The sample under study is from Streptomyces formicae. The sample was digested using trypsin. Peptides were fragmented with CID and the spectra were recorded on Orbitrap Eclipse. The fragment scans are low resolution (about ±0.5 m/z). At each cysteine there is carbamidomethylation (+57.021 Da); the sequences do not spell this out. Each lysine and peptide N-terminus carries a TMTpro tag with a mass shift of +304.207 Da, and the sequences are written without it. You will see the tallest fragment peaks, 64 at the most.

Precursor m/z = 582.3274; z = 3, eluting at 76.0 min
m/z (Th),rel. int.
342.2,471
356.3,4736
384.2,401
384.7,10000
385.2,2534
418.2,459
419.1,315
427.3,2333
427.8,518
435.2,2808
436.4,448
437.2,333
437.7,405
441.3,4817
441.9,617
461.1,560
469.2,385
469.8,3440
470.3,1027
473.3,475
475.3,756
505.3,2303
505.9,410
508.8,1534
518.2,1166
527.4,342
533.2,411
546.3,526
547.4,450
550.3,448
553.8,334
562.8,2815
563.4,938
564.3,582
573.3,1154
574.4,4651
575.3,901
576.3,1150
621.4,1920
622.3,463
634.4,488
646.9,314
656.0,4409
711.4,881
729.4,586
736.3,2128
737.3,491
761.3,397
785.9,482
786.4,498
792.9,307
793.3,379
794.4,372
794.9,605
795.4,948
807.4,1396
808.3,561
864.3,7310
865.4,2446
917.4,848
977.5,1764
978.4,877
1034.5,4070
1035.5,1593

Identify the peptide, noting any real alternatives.
IGVHGLGADADFLR - confident, 99%

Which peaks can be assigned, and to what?
356.3 is b4++, 384.7 is b5++, 435.2 is y3, 436.4 is y3 isotope, 441.3 is b6++, 469.8 is b7++, 475.3 is b2, 505.3 is b8++, 508.8 is y10-H2O++, 518.2 is y10++, 546.3 is a3, 550.3 is y4, 562.8 is b9++, 574.4 is b3, 575.3 is b3 isotope, 576.3 is parent-H2O+++, 621.4 is y5, 622.3 is y5 isotope, 656.0 is b11++, 711.4 is b4, 729.4 is b12++, 736.3 is y6, 737.3 is y6 isotope, 785.9 is b13++, 807.4 is y7, 808.3 is y7 isotope, 864.3 is y8, 865.4 is y8 isotope, 977.5 is y9, 978.4 is y9 isotope, 1034.5 is y10, 1035.5 is y10 isotope

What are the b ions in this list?
b2, b3, b4, b5, b6, b7, b8, b9, b11, b12 and b13.

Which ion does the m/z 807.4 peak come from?
Peak at m/z 807.4, assigned y7: the last 7 residues (ADADFLR), charge 1+.